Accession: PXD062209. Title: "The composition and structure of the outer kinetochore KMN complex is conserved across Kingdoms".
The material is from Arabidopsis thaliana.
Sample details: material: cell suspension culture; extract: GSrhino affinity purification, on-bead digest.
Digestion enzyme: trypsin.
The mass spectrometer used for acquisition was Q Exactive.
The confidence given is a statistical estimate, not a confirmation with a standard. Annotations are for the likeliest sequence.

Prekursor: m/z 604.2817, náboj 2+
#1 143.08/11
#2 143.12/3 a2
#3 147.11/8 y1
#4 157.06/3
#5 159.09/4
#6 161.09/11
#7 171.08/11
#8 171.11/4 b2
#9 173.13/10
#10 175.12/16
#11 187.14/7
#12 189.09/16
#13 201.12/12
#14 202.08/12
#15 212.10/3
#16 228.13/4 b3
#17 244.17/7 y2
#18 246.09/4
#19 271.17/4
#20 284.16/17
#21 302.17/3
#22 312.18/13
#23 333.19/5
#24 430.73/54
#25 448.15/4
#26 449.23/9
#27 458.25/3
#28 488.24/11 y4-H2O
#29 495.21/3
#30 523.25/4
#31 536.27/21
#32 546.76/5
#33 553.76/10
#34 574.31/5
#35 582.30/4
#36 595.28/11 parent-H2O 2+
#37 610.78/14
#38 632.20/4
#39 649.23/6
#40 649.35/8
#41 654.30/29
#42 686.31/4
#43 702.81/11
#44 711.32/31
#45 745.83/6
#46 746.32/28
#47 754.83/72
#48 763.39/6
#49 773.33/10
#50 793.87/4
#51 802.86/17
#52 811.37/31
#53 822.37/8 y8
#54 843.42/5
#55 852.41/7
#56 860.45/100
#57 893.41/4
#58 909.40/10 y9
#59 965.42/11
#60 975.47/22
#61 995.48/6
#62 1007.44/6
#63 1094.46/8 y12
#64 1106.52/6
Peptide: LGGASGGSDFDPK, 90%
PTMs: none
Chemical formula: C51H78N14O20
Monoisotopic mass: 1206.5517 Da
Precursor mass error: -2.3 ppm
Matched intensity: 9%
Cleavages seen: 7 of 12
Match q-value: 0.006
Residues the ladder does not order: G6-D11